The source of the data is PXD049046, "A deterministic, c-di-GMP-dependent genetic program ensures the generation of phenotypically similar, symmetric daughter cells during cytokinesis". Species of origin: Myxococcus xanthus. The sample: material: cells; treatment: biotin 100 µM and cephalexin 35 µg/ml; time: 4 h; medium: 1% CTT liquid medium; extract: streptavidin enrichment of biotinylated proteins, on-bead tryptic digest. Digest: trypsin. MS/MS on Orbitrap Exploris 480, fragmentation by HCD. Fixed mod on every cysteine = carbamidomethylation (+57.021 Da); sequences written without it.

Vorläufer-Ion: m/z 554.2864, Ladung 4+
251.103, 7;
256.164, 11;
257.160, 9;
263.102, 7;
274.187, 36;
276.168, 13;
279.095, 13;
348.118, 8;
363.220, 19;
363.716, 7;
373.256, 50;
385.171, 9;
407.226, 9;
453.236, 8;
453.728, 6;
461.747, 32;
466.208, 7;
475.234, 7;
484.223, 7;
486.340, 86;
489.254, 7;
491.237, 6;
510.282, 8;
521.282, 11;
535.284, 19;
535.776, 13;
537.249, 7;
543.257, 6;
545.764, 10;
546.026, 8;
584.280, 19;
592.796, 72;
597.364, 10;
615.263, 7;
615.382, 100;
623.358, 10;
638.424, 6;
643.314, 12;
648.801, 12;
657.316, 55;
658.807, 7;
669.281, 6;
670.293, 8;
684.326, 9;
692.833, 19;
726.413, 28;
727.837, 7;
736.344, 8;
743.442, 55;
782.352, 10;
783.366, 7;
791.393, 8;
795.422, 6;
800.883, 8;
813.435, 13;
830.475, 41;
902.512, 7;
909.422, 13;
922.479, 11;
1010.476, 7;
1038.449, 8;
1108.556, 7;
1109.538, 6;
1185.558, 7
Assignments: y2 +VR = 274.187, y3 +V = 373.256, y4 +L = 486.340, y5 +E = 615.382, y6 +Q = 743.442, y7 +S = 830.475, b2 +KF = 276.168, b4 +PH = 510.282, b5 +L = 623.358, b8 +NAN = 922.479, b8++ = 461.747, b9++ +F = 535.284, b10++ +D = 592.796, b11++ +E = 657.316, b12++ +A = 692.833, b13++ +S = 736.344, b13+++ = 491.237, y2-NH3 = 257.160, y5-H2O = 597.364, y6-NH3 = 726.413, y6-H2O++ = 363.220, y6-NH3++ = 363.716, y7-NH3 = 813.435, y7-NH3++ = 407.226, b8-NH3++ = 453.236, b10-NH3++ = 584.280, b11-NH3++ = 648.801, b12-NH3++ = 684.326, b13-NH3++ = 727.837, internal-FD = 263.102
Hits: {"KFPHLNANFDEASQELVVR": "high, 99%"}
PTMs: none
Formula: C99H152N28O30
Monoisotopic mass: 2213.1229 Da
Precursor error: -2.9 ppm
Share of listed intensity explained: 74%
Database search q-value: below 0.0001
Residues whose order the peaks leave open: K1-F2, P3-H4, N6-N8, V18-R19